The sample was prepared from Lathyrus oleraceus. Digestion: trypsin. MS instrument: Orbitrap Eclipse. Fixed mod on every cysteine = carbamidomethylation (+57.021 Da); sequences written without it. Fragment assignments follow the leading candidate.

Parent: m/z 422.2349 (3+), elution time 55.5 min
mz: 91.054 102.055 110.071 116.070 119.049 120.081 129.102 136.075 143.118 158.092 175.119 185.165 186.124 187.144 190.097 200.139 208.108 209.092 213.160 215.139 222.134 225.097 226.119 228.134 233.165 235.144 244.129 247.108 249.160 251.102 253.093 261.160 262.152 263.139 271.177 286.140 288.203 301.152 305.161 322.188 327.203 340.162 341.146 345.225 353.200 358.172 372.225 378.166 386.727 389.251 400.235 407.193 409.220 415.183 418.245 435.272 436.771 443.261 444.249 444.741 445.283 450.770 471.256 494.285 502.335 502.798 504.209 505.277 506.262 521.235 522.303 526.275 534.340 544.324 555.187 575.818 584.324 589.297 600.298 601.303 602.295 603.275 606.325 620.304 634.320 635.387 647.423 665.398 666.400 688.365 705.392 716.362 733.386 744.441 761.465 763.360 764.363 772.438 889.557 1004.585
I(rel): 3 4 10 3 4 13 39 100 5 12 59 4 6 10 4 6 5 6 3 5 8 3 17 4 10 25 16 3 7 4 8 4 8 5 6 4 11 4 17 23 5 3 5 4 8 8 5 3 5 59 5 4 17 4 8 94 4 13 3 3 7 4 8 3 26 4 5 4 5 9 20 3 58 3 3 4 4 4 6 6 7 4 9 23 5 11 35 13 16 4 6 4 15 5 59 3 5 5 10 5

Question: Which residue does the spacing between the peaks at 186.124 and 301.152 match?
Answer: Difference 115.028, in line with aspartate (D) (residue mass 115.027).

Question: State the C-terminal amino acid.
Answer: Arginine, R.

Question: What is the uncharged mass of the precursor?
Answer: 1263.683 Da, i.e. (m/z − 1.00728) × 3.

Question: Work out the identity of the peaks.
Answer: E immonium = 102.055, Y immonium = 136.075, y1-17 = 158.092, y1 = 175.119, b2 = 186.124, y2-17 = 271.177, internal DGL = 286.140, y2 = 288.203, b3 = 301.152, b4-18 = 340.162, b4-17 = 341.146, b4 = 358.172, y3-17 = 372.225, y3 = 389.251, internal DGLE = 415.183, a5 = 443.261, b5 = 471.256, y4 = 502.335, b6 = 600.298, y5 = 665.398, b7 = 763.360

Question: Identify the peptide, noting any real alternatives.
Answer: GKDGLEYITLR, very strong
Probably co-isolated: VYDKNIVLFR (3+), giving b2 = 263.139, y2 = 322.188, b3 = 378.166, y3 = 435.272, b4 = 506.262, y4 = 534.340, b5 = 620.304, y5 = 647.423, b6 = 733.386, y6 = 761.465, y7 = 889.557, y8 = 1004.585